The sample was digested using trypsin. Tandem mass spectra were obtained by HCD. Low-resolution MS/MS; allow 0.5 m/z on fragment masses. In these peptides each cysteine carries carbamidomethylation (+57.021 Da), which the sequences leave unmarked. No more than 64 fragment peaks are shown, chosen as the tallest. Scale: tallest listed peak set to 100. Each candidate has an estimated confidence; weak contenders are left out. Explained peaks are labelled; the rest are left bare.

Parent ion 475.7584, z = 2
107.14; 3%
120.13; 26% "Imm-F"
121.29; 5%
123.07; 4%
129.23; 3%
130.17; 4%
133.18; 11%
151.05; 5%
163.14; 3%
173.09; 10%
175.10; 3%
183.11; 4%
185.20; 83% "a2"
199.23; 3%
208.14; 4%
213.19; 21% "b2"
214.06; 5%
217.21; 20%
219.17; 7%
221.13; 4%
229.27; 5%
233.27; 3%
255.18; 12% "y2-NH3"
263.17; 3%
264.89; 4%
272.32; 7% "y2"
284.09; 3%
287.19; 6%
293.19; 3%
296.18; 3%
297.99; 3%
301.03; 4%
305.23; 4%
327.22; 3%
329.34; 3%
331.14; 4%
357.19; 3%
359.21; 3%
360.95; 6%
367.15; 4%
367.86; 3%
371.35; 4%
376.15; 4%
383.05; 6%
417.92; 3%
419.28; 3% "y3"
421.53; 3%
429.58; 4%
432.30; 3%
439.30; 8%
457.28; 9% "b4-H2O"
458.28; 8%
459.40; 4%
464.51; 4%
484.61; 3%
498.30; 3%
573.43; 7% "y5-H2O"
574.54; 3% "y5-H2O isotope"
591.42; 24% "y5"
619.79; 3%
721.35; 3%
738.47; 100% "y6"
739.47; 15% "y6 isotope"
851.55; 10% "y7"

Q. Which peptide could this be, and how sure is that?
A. VIFDGFPR (confidence 0.99)

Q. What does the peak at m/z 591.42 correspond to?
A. What appears at m/z 591.42 is y5, namely the last 5 residues (DGFPR), charge 1+.

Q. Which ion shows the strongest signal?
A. The ion y6 gives the peak at m/z 738.47; it corresponds to the last 6 residues (FDGFPR), charge 1+.